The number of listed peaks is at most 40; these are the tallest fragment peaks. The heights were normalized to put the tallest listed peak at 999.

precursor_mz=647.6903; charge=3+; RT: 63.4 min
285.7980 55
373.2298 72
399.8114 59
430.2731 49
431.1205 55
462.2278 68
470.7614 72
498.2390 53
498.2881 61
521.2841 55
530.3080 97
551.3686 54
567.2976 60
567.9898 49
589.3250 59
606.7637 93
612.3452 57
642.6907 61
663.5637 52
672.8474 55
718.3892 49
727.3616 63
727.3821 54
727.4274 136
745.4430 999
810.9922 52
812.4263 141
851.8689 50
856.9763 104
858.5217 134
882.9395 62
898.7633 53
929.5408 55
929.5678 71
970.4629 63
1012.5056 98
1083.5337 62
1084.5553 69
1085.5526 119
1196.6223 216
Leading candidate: LDQVRAEAEALPSLSITK, 90%
Modifications: none
Formula: C84H145N23O29
Monoisotopic mass: 1940.0579 Da
Error: -4.5 ppm
Explained intensity: 58%
Cleavages seen: 6 of 17
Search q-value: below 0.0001
Source protein: 3'-phosphoadenosine 5'-phosphosulfate synthase 2 (PAPSS2, A0AAA9SQ55)
Position in protein: 235-252
Protein's organism: Bos taurus
Measured neutral mass: 1940.049 Da
Stretches of unproven order: L1-D2, Q3-R5, A6-E7, A8-E9, P12-K18
Fragment assignments:
| m/z | ion |
|---|---|
| 373.2298 | y7++ |
| 430.2731 | y4-H2O+ |
| 498.2390 | b9-NH3++ |
| 498.2881 | int PSLSI |
| 612.3452 | b5+ |
| 727.4274 | y7-H2O+ |
| 745.4430 | y7+ |
| 812.4263 | b7+ |
| 856.9763 | y16++ |
| 858.5217 | y8+ |
| 929.5678 | y9+ |
| 1012.5056 | b9+ |
| 1083.5337 | b10+ |
| 1196.6223 | b11+ |

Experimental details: Taxon: Bos taurus. The digesting enzyme was trypsin. The peptides were measured on timsTOF Pro.